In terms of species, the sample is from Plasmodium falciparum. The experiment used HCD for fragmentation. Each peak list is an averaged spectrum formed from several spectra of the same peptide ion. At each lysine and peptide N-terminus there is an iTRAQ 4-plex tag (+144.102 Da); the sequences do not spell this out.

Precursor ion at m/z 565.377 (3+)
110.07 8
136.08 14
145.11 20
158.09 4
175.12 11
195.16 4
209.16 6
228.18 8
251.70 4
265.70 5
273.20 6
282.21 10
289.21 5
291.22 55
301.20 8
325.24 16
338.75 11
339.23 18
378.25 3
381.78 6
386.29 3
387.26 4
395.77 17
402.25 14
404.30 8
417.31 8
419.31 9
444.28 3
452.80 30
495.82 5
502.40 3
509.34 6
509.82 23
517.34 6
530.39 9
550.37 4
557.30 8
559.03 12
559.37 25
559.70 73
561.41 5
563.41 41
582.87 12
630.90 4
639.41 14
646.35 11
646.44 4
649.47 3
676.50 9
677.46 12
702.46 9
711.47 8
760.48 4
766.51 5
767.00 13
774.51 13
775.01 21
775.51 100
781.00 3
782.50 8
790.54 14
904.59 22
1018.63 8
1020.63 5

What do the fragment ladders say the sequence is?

At charge 3+, a precursor m/z of 565.377 gives a neutral mass of 1693.109 Da.

y ladder as read from the C-terminus, with water plus a proton (19.018) as the base:
y1 291.22: +272.20 = K(+144.10)
y2 563.41: +272.19 = K(+144.10)
y3 676.50: +113.09 = L/I
End of the y ladder to MH+: 1017.62 = residues not identified by this step

Beginning at a proton (1.007), read the b ions from the N-terminus:
b1 417.31: +416.30 = K(+144.10) with the terminal +144.10
b2 530.39: +113.08 = L/I
b3 677.46: +147.07 = F
b4 790.54: +113.08 = L/I
b5 904.59: +114.05 = N
b6 1018.63: +114.04 = N
Beyond the last b ion, up to the whole peptide (MH+, less water): 657.48 = residues not identified by this step

This spectrum was matched to KIFINNIKK, which has a computed mass of 1693.110 Da. Telling L from I takes more than these masses.

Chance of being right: 99%
Peak assignments: 291.22 is y1, 563.41 is y2, 282.21 is y2(2+), 676.50 is y3, 338.75 is y3(2+), 509.34 is y6(2+), 582.87 is y7(2+), 639.41 is y8(2+), 417.31 is b1, 209.16 is b1(2+), 530.39 is b2, 265.70 is b2(2+), 677.46 is b3, 339.23 is b3(2+), 790.54 is b4, 395.77 is b4(2+), 904.59 is b5, 452.80 is b5(2+), 1018.63 is b6, 509.82 is b6(2+), 702.46 is b8(2+), 273.20 is y1-H2O, 630.90 is y8-NH3(2+), 387.26 is b4-NH3(2+), 444.28 is b5-NH3(2+), 502.40 is a2, 649.47 is a3, 559.37 is precursor-H2O(3+), 559.70 is precursor-NH3(3+), 386.29 is IK internal, 145.11 is intact tag